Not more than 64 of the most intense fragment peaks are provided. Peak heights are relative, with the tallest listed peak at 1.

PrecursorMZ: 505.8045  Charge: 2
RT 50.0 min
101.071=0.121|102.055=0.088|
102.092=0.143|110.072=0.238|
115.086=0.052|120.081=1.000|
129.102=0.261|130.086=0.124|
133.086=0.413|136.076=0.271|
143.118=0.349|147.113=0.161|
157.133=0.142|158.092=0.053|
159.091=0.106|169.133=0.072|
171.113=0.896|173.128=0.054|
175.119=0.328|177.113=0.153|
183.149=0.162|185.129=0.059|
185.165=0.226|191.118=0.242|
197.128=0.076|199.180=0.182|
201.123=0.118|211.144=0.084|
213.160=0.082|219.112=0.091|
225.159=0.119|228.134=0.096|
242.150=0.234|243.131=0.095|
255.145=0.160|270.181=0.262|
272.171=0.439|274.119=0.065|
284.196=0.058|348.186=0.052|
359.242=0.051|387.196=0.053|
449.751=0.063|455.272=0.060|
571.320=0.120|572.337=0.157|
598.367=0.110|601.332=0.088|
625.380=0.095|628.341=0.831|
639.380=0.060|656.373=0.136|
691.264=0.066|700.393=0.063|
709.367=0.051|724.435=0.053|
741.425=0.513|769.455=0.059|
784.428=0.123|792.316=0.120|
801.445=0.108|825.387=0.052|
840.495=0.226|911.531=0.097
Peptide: VAVLGGLEPR
Estimated confidence: secure, 99%
Modifications: none; Molecular formula: C45H79N13O13; Error: +2.4 ppm; Backbone bonds with an ion: 7 of 9; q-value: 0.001; Stretches of unproven order: G6-E8
Assigned peaks:
102.055 immonium E
143.118 a2
158.092 y1-NH3
171.113 b2
175.119 y1
228.134 int(LGG)
255.145 y2-NH3
270.181 b3
272.171 y2
284.196 int(AVL)
571.320 y5
628.341 y6
741.425 y7
840.495 y8
911.531 y9

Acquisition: Biological source: Drosophila melanogaster. The peptides come from proteins digested with trypsin. Run on Q Exactive, fragmented with HCD.